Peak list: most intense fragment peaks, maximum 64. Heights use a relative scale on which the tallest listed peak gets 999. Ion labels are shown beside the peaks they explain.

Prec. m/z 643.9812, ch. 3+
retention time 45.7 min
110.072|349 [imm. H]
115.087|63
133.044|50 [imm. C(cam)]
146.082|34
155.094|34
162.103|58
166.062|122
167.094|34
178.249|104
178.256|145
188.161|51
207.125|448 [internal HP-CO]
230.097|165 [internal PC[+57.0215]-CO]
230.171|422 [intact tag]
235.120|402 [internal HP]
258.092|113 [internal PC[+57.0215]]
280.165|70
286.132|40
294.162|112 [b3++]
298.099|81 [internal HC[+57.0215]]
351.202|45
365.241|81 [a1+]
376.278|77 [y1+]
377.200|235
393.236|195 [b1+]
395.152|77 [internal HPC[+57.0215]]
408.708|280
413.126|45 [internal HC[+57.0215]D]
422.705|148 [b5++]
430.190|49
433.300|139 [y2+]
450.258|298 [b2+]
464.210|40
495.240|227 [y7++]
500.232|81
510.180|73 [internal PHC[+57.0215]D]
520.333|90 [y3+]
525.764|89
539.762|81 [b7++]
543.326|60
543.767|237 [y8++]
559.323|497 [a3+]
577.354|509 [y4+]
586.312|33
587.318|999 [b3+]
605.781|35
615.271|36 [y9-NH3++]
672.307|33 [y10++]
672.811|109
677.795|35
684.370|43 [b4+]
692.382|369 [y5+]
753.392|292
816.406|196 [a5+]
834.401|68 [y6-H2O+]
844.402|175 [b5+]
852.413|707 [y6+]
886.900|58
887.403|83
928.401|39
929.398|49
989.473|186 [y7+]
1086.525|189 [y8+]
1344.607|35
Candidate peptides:
1. [+229.1629]-YGHPC[+57.0215]PHC[+57.0215]DGSGK[+229.1629] 99%
PTMs: a TMT 6/10/11-plex tag on the N-terminus, carbamidomethylation on C5, carbamidomethylation on C8 and a TMT 6/10/11-plex tag on K13
Formula: C76[13C]8H126N22[15N]2O24S2
Precursor error: +9.9 ppm
Cleavages seen: 12 of 12
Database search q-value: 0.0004
Species: Desulfitobacterium hafniense
Observed mass: 1928.922 Da
Residues whose order the peaks leave open: none

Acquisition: The sample was prepared from Desulfitobacterium hafniense DCB-2. Sample conditions: strain: DCB-2; material: cells; extract: OFF-Gel peptide fraction; fraction: 09. Protein cleavage by trypsin. Fragmentation: HCD; instrument: Orbitrap Fusion Lumos.